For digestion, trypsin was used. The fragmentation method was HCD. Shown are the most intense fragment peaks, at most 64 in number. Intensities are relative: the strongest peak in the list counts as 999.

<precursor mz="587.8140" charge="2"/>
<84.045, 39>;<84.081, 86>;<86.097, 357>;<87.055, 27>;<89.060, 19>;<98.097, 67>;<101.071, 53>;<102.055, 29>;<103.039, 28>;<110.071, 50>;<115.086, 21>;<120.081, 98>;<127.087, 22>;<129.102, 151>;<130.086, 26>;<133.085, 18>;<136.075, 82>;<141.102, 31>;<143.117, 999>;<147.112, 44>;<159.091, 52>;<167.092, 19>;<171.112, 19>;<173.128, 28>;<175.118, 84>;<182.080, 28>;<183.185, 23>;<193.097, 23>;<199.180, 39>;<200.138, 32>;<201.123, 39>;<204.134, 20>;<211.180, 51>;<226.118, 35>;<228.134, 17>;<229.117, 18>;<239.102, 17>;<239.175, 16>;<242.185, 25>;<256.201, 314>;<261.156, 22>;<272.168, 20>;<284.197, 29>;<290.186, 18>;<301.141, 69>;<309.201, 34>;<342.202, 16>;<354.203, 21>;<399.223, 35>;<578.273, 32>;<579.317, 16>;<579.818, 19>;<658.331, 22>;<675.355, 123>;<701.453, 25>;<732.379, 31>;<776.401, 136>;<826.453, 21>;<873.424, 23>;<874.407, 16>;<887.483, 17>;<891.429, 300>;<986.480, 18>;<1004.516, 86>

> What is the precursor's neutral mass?
1173.613 Da [(m/z − 1.00728) × 2].

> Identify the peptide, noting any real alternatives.
  (cam)-IIDTPQFQR	0.90

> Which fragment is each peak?
- immonium Q-NH3, 84.05
- immonium L/I, 86.10
- immonium Q, 101.07
- immonium F, 120.08
- a1+, 143.12
- b1+, 171.11
- y1+, 175.12
- int ID-CO, 201.12
- int PQ, 226.12
- int ID, 229.12
- a2+, 256.20
- b2+, 284.20
- b3+, 399.22
- b5-H2O+, 579.32
- y5-NH3+, 658.33
- y5+, 675.36
- y6+, 776.40
- y7-H2O+, 873.42
- y7-NH3+, 874.41
- y7+, 891.43
- y8+, 1004.52

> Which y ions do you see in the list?
y1, y5, y6, y7 and y8.

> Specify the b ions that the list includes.
b1, b2 and b3.